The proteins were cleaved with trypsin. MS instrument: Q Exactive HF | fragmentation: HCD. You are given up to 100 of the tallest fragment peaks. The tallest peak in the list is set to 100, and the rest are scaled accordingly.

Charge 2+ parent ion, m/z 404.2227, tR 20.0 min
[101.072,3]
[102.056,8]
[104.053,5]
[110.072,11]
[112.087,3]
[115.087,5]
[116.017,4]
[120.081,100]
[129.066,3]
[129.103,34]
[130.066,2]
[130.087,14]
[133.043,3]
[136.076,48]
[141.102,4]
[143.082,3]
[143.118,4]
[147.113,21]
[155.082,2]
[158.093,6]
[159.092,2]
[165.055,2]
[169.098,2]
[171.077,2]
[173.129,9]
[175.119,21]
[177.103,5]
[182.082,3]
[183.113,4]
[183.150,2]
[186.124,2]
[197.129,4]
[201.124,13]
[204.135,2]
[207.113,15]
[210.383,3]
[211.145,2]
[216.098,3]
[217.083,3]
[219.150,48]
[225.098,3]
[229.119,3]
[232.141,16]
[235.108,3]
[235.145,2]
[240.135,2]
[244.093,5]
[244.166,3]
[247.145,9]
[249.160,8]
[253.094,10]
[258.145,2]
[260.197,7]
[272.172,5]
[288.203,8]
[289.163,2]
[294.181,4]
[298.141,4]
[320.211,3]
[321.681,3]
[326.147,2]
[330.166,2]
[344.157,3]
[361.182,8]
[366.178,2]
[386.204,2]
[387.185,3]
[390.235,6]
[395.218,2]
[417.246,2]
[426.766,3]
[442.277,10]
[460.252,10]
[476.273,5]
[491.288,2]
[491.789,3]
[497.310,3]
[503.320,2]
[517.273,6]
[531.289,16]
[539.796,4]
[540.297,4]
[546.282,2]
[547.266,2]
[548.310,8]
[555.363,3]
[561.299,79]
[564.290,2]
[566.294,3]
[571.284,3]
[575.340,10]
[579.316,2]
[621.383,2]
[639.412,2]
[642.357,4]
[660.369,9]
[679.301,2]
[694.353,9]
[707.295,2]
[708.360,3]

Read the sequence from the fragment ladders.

The 2+ precursor at m/z 404.2227 corresponds to a neutral mass of 806.431 Da.

The y ions, taken from the C-terminus, build up from water plus a proton (19.018):
y1 175.119: +156.101 = R
y2 232.141: +57.022 = G
y3 361.182: +129.041 = E
y4 460.252: +99.070 = V
y5 561.299: +101.047 = T
y6 660.369: +99.070 = V
From the last y ion to the whole peptide (MH+): 147.07 = F

Match: FVTVEGR, calculated mass 806.429 Da.

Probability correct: 99%
Matched peaks:
102.056	imm E
112.087	imm R-NH3
120.081	imm F
158.093	y1-NH3
173.129	internal VT-CO
175.119	y1
183.113	internal VT-H2O
201.124	internal VT
219.150	a2
229.119	internal VE
232.141	y2
247.145	b2
321.681	y6-H2O++
330.166	internal TVE
344.157	y3-NH3
361.182	y3
387.185	internal TVEG
395.218	precursor-H2O++
460.252	y4
561.299	y5
642.357	y6-H2O
660.369	y6